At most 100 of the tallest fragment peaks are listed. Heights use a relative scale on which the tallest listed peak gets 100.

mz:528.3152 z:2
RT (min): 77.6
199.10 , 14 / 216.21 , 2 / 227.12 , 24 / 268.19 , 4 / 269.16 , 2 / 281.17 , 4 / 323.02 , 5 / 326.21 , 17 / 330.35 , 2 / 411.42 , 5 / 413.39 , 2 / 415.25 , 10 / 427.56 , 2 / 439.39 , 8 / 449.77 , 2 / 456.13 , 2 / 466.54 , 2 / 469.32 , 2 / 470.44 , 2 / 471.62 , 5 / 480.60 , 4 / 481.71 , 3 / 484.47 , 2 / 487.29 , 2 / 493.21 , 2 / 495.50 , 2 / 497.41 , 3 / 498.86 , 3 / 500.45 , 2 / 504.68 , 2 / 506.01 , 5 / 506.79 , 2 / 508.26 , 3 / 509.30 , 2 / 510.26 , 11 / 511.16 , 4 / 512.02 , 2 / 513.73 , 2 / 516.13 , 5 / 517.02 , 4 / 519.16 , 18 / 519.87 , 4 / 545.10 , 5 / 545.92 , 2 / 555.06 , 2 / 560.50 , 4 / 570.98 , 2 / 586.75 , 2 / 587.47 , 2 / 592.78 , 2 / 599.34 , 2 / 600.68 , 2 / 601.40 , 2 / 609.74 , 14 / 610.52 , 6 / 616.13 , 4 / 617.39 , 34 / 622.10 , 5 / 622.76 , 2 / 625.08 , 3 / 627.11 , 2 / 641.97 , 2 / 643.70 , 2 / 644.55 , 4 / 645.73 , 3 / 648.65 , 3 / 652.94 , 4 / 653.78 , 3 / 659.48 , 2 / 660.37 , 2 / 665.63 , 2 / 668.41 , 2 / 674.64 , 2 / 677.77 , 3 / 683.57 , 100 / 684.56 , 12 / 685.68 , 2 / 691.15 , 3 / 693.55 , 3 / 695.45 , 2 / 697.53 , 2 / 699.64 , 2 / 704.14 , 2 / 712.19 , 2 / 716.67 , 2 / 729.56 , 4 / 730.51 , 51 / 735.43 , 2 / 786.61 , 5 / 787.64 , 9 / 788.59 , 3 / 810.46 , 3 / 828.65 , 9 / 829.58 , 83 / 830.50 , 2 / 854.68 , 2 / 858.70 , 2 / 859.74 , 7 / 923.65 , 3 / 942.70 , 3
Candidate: LLVISPYDK(+8.01)
Match probability: 99%
Modified residues: a heavy SILAC label on K9
Elemental formula: C44[13C]6H82N8[15N]2O14
Monoisotopic mass: 1054.6154 Da
Error: +0.4 ppm
Matched intensity: 40%
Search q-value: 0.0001
Precursor neutral mass: 1054.616 Da
Fragment ions: b2 (227.12); b3 (326.21); a4 (411.42); y3-H2O or y7 2+ (415.25); b4 (439.39); precursor-H2O 2+ (519.16); y5 (617.39); y6 (730.51); b7 (786.61); y7 (829.58); y7 iso1 (830.50); y8 (942.70)

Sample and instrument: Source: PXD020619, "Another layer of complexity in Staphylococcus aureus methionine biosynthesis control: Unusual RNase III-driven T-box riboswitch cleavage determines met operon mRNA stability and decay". The specimen is from Staphylococcus aureus subsp. aureus str. Newman. The digesting enzyme was trypsin. MS2 fragmentation method: CID. The fragment scans are low resolution (about ±0.5 m/z).